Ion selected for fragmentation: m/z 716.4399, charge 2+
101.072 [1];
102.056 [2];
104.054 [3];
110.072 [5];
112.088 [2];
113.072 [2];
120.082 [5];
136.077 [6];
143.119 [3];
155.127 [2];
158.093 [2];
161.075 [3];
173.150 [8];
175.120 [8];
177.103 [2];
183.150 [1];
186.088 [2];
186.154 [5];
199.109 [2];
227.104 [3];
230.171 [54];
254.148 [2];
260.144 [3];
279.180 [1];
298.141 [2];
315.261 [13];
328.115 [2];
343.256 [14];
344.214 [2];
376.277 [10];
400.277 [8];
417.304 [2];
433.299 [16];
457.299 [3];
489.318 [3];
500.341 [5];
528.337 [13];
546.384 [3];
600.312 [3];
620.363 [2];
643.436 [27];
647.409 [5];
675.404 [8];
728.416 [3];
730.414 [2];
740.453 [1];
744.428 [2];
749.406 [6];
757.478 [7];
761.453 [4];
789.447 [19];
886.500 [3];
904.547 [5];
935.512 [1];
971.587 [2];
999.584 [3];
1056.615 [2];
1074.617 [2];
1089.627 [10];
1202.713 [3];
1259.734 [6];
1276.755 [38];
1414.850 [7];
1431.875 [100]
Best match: [TMT6plex]-IGQFNPLGK[TMT6plex] [confident]
Modifications: a TMT 6/10/11-plex tag on the N-terminus and a TMT 6/10/11-plex tag on K9
Calculated monoisotopic mass: 1430.8651 Da
Precursor mass error: +0.1 ppm
Backbone bonds with an ion: 8 of 8
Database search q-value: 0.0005
Source protein: Glutathione S-transferase (H16_A3125, Q0K721)
Species: Cupriavidus necator
Precursor neutral mass: 1430.865 Da
Peaks accounted for:
101.072 [1] immonium Q;
102.056 [2] ?;
104.054 [3] ?;
110.072 [5] ?;
112.088 [2] ?;
113.072 [2] ?;
120.082 [5] immonium F;
136.077 [6] ?;
143.119 [3] ?;
155.127 [2] ?;
158.093 [2] ?;
161.075 [3] ?;
173.150 [8] ?;
175.120 [8] ?;
177.103 [2] ?;
183.150 [1] ?;
186.088 [2] ?;
186.154 [5] ?;
199.109 [2] ?;
227.104 [3] ?;
230.171 [54] whole tag;
254.148 [2] ?;
260.144 [3] ?;
279.180 [1] ?;
298.141 [2] ?;
315.261 [13] a1;
328.115 [2] ?;
343.256 [14] b1;
344.214 [2] ?;
376.277 [10] y1;
400.277 [8] b2;
417.304 [2] ?;
433.299 [16] y2;
457.299 [3] ?;
489.318 [3] ?;
500.341 [5] a3;
528.337 [13] b3;
546.384 [3] y3;
600.312 [3] ?;
620.363 [2] ?;
643.436 [27] y4;
647.409 [5] a4;
675.404 [8] b4;
728.416 [3] ?;
730.414 [2] ?;
740.453 [1] y5-NH3;
744.428 [2] ?;
749.406 [6] ?;
757.478 [7] y5;
761.453 [4] a5;
789.447 [19] b5;
886.500 [3] b6;
904.547 [5] y6;
935.512 [1] ?;
971.587 [2] a7;
999.584 [3] b7;
1056.615 [2] b8;
1074.617 [2] ?;
1089.627 [10] y8;
1202.713 [3] ?;
1259.734 [6] ?;
1276.755 [38] ?;
1414.850 [7] ?;
1431.875 [100] parent

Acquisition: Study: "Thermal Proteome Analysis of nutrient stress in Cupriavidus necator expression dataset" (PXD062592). Origin (species): Cupriavidus necator H16. Sample conditions: strain: H16; material: cells. Digestion enzyme: trypsin. Instrument = Q Exactive. Multiply charged fragments may be listed at their singly charged m/z, since the data were charge-deconvoluted.